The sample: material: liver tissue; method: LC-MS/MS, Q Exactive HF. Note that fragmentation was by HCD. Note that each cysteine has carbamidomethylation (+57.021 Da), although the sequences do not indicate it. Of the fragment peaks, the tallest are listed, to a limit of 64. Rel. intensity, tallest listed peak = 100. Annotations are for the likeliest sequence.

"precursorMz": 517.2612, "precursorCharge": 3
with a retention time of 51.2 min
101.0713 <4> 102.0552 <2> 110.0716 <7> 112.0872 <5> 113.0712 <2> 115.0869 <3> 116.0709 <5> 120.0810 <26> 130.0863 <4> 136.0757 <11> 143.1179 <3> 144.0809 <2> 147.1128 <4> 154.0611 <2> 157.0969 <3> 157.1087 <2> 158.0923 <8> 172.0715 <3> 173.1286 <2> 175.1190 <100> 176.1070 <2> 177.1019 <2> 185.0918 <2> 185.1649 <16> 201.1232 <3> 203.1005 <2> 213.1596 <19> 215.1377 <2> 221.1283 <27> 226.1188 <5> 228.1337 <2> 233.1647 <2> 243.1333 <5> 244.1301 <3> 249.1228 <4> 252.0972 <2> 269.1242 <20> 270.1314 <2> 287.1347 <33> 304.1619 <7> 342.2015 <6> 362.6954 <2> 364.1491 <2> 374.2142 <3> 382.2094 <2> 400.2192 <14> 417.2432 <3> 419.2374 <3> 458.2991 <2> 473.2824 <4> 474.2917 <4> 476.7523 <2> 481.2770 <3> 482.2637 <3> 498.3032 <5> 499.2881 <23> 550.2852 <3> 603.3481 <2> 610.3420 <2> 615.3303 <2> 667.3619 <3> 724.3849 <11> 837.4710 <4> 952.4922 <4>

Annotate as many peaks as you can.
| m/z | ion |
|---|---|
| 175.1190 | y1 |
| 374.2142 | y3 |
| 473.2824 | y4 |
| 610.3420 | y5 |
| 667.3619 | y6 |
| 724.3849 | y7 |
| 362.6954 | y7²⁺ |
| 837.4710 | y8 |
| 419.2374 | y8²⁺ |
| 952.4922 | y9 |
| 476.7523 | y9²⁺ |
| 550.2852 | y10²⁺ |
| 249.1228 | b2 |
| 157.1087 | y1-H2O |
| 158.0923 | y1-NH3 |
| 221.1283 | a2 |
| 185.0918 | int. TT-H2O |
| 203.1005 | int. TT |
| 228.1337 | int. VQ |
| 364.1491 | int. TFD |
| 101.0713 | imm. Q |
| 110.0716 | imm. H |
| 112.0872 | imm. R-NH3 |
| 120.0810 | imm. F |

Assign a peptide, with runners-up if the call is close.
TFTTFDLGGHVQAR
Estimated confidence: 90%
Other possibilities: none close

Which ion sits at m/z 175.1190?
m/z 175.1190 is y1: the last residue (R), charge 1+.

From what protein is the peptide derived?
Small COPII coat GTPase SAR1B (SAR1B, Q9Y6B6), residues 70 to 83.

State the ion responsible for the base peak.
That's y1 at m/z 175.1190, in other words the last residue (R), charge 1+.